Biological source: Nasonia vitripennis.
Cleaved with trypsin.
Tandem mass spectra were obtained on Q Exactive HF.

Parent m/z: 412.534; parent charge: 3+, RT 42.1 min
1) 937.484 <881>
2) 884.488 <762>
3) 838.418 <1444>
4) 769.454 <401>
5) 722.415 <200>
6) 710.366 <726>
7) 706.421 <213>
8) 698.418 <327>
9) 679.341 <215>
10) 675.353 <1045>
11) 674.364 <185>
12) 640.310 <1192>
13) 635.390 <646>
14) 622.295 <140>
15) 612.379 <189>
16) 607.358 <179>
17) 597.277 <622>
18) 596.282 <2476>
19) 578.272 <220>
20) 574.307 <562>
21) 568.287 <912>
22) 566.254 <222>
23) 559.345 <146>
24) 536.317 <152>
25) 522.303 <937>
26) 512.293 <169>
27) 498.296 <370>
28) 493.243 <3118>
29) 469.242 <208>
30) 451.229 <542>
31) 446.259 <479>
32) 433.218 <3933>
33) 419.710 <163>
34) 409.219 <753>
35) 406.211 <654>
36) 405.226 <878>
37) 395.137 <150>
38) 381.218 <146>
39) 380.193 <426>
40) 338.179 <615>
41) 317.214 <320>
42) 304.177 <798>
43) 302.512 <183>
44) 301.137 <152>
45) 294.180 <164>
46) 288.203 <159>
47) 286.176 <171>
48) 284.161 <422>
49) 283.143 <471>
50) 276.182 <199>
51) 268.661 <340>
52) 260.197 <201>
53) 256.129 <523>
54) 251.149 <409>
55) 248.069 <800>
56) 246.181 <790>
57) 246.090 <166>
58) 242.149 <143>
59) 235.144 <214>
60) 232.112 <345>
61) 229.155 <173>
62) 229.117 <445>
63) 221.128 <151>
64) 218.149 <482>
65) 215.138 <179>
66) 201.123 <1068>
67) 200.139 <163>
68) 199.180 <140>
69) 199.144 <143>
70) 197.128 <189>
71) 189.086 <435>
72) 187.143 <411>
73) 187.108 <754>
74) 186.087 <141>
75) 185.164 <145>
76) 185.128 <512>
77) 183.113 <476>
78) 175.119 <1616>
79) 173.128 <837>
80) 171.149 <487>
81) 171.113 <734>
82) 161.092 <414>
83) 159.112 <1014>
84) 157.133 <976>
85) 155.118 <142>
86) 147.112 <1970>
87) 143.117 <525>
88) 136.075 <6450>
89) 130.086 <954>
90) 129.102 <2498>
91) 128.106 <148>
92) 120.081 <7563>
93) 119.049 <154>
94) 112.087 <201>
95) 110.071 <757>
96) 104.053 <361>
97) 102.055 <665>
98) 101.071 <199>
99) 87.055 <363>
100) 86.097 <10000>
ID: RFEYFSC[Carbamidomethyl]VK
How sure: 99%
Formula: C57H82N14O15S
Explained intensity: 45%
Bond coverage: 7 of 8
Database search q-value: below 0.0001
Protein match: Uncharacterized protein (A0A7M7Q3P4)
Residues: 562-570
Neutral mass: 1234.580 Da
Peak annotations: 147.112 -> y1; 246.181 -> y2; 406.211 -> y3; 493.243 -> y4; 640.310 -> y5; 304.177 -> b2; 433.218 -> b3; 596.282 -> b4; 129.102 -> y1-H2O; 130.086 -> y1-NH3; 229.155 -> y2-NH3; 622.295 -> y5-H2O; 578.272 -> b4-H2O; 276.182 -> a2; 405.226 -> a3; 568.287 -> a4; 395.137 -> int FSC[Carbamidomethyl]; 102.055 -> E immonium; 112.087 -> R-NH3 immonium; 120.081 -> F immonium; 136.075 -> Y immonium